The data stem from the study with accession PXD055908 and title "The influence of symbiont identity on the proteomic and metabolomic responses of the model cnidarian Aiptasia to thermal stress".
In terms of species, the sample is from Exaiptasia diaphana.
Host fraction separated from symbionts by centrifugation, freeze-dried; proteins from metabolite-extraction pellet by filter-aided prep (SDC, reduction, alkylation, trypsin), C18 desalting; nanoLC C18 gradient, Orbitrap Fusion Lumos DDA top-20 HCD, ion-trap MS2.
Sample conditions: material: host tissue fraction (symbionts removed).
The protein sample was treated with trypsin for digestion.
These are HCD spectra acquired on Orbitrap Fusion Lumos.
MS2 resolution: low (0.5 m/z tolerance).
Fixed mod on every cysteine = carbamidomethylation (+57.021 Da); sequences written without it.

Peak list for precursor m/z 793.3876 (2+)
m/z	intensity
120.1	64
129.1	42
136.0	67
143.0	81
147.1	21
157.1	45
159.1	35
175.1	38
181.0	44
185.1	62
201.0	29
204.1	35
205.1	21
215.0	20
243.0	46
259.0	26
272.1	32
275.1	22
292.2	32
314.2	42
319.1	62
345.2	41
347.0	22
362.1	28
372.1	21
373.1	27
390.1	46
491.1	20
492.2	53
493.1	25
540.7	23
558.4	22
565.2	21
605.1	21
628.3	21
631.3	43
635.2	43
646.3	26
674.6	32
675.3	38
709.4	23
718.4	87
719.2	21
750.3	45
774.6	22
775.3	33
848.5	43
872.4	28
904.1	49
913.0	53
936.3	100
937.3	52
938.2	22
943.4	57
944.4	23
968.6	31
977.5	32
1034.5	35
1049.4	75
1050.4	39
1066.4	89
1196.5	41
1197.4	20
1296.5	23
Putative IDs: {"FGNAFLWDSGSTVGK": 0.99}
PTMs: none; Chemical formula: C73H104N18O22; Calculated monoisotopic mass: 1584.7573 Da; Share of listed intensity explained: 30%; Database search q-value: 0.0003; Species: Exaiptasia diaphana; Residues whose order the peaks leave open: F1-N3, S9-G10, S11-V13
Assigned peaks:
936.3: y9
1049.4: y10
319.1: b3
937.3: y9 isotope
390.1: b4
750.3: y8
635.2: y7
129.1: y1-H2O
1196.5: y11
1050.4: y10 isotope
159.1: imm(W)
204.1: y2
362.1: a4
373.1: b4-NH3
372.1: b4-H2O
147.1: y1
1197.4: y11 isotope
491.1: y5